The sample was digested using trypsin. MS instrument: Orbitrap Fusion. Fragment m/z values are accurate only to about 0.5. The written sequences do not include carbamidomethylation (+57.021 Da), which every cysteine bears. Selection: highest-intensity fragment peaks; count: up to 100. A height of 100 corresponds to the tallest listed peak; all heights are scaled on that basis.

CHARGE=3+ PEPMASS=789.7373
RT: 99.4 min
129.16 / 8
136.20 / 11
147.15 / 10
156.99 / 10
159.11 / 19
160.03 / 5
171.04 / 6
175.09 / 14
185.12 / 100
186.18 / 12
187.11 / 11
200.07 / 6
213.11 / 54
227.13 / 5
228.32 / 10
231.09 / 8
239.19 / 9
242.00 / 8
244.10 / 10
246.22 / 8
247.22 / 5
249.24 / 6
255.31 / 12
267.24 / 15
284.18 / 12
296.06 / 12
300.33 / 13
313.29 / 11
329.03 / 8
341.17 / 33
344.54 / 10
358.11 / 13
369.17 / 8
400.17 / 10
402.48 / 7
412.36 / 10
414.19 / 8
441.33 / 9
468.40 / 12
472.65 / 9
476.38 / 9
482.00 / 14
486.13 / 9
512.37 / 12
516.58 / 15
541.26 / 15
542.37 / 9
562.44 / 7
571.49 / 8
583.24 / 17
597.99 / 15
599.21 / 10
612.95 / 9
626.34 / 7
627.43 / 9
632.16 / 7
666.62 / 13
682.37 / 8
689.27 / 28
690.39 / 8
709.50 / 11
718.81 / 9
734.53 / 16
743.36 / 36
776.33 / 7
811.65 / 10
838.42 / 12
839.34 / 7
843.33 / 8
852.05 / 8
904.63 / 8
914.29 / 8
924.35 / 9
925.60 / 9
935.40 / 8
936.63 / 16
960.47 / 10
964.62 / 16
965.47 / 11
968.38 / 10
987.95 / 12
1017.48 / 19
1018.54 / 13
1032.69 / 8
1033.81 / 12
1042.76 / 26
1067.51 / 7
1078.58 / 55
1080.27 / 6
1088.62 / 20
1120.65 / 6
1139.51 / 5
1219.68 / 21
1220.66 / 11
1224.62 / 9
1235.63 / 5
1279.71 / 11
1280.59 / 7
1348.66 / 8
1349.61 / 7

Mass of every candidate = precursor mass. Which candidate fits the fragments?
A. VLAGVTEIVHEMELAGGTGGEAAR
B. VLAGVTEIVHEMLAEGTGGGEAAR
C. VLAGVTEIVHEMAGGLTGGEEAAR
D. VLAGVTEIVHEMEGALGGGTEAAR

The answer is C, VLAGVTEIVHEMAGGLTGGEEAAR.

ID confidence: confident
Interpreted peaks:
y1	175.09
y2	246.22
y3(2+)	159.11
y6	632.16
y7	689.27
y10	960.47
y11	1017.48
y13	1219.68
y14	1348.66
y15(2+)	743.36
y19(2+)	964.62
y21(2+)	1042.76
b2	213.11
b3	284.18
b4	341.17
b4(2+)	171.04
b6	541.26
b12	1279.71
a2	185.12
a11	1120.65
y7 iso1	690.39
y11 iso1	1018.54
y13 iso1	1220.66
b12 iso1	1280.59
y14 iso1	1349.61